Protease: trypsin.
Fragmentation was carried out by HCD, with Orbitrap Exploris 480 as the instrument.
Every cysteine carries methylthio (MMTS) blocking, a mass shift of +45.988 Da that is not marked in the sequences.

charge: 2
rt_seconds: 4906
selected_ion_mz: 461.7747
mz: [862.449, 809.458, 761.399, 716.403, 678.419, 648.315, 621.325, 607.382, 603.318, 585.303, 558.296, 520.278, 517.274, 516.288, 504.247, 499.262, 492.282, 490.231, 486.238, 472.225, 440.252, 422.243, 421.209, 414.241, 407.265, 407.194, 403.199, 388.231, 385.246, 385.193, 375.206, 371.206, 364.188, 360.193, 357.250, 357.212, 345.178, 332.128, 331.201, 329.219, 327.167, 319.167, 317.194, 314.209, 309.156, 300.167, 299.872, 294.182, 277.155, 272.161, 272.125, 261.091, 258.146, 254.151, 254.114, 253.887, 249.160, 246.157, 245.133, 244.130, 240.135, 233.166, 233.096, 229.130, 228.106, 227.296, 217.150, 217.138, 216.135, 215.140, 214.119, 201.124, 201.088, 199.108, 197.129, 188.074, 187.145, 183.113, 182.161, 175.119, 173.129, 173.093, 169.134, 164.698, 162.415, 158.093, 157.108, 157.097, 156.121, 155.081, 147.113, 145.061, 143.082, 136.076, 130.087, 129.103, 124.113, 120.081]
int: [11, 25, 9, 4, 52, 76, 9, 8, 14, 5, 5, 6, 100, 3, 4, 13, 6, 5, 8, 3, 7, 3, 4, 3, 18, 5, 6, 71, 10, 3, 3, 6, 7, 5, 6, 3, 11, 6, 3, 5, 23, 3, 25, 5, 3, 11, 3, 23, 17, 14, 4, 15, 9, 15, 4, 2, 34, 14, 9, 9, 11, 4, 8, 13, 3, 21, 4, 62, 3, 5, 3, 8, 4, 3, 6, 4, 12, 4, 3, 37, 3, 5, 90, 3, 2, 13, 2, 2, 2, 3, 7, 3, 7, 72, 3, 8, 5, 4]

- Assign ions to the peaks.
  {"y1+": 147.113, "y2+": 294.182, "y3+": 407.265, "y5+": 607.382, "y6+": 678.419, "y7+": 809.458, "b2+": 245.133, "b4+": 403.199, "b5+": 516.288, "y1-H2O+": 129.103, "y1-NH3+": 130.087, "y2-NH3+": 277.155, "y6-NH3++": 331.201, "b4-H2O+": 385.193, "a2+": 217.138, "a4+": 375.206, "imm. F": 120.081}

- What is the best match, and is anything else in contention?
  LMASILFK (high, 99%)

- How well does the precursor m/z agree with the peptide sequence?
  The theoretical value, m/z 461.7752, yields a relative error of -1.0 ppm.

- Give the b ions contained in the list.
  b2, b4 and b5.